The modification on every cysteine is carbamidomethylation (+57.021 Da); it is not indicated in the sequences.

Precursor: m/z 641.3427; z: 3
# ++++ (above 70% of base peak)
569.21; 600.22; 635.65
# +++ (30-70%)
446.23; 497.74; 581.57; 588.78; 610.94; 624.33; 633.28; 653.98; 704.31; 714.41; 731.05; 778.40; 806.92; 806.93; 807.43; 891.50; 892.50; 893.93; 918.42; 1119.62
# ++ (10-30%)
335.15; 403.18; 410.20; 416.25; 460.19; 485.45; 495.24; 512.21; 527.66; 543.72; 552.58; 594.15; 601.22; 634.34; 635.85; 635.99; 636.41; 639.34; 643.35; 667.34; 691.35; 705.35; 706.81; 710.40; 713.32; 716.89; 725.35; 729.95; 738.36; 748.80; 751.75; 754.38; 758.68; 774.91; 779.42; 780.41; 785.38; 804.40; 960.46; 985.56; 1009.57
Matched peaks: 778.40 y5, 891.50 y6, 446.23 y6++, 1119.62 y8, 758.68 y12++, 807.43 y13++, 633.28 b6, 704.31 b7, 918.42 b9, 460.19 b9++, 785.38 b8-H2O, 635.65 p-H2O+++, 634.34 b6 isotope, 705.35 b7 isotope, 779.42 y5 isotope
Potential peptides:
* AHTPPEAVDLITK(gg)M(ox)LR [confident, 99%]
Theoretical neutral mass: 1921.0091 Da | Error: -1.5 ppm | Intensity explained: 30% | Bonds covered: 8 of 15 | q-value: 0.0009 | Measured neutral mass: 1921.006 Da

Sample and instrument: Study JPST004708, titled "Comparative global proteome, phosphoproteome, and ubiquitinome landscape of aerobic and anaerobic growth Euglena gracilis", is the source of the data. Organism of origin: Euglena gracilis. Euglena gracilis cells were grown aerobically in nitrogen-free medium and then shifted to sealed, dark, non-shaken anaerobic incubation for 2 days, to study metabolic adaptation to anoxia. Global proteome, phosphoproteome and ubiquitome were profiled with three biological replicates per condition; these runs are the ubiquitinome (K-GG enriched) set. Experimental condition: strain: NIES-48; material: cells; treatment: anaerobic (sealed, dark, no shaking, 2 days); medium: nitrogen-free modified Cramer-Myers medium pH 3.5; extract: K-epsilon-GG ubiquitin remnant peptide enrichment; method: timsTOF HT, 60 min gradient, DDA. Cleavage enzyme: trypsin. Fragment masses are of low resolution, good to about 0.5 m/z.